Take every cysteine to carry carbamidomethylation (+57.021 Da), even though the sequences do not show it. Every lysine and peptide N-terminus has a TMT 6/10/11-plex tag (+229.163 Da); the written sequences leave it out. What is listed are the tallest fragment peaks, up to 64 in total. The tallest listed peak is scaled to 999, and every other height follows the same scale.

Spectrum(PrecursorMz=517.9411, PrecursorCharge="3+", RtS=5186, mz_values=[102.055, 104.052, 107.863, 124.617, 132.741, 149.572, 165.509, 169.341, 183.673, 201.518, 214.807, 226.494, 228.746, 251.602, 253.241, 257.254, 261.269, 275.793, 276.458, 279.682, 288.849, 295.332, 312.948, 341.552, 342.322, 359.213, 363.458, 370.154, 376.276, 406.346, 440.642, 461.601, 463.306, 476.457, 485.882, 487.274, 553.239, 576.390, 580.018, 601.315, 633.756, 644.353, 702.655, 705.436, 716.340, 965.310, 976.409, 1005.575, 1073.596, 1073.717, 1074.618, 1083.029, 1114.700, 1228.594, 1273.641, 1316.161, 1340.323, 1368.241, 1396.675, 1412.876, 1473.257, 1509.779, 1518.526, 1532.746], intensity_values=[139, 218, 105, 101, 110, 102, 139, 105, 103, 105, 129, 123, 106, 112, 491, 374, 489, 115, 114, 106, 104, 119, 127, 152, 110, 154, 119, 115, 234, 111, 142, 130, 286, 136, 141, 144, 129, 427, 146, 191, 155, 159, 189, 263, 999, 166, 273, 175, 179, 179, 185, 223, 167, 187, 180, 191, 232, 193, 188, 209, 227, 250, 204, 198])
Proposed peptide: EQNDMELSK
Assignment confidence: 0.99
Mods: only the fixed ones
Calculated mass: 1550.8016 Da
Error: -0.1 ppm
Intensity explained: 25%
Protein match: Major vault protein (MGAL_10B062589, A0A8B6C847)
Location: 766-774
Taxon: Mytilus galloprovincialis
Measured neutral mass: 1550.801 Da
Order not shown by the fragments: none
Peak assignments:
b4: 716.34
y3: 576.39
y2: 463.31
y4: 705.44
y1: 376.28
immonium M: 104.05
b3: 601.32
b1: 359.21
b2: 487.27
immonium E: 102.06

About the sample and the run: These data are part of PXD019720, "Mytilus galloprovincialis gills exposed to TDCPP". Sampled organism(s): Mytilus galloprovincialis. Experimental condition: run type: fraction series; material: gills; mixed conditions: control, solvent control (acetone) and TDCPP 10 µg/L at 7 and 28 days; extract: high pH reversed-phase peptide fraction; fraction: fraction 1. The proteins were cleaved with trypsin. MS used: LTQ Orbitrap Elite.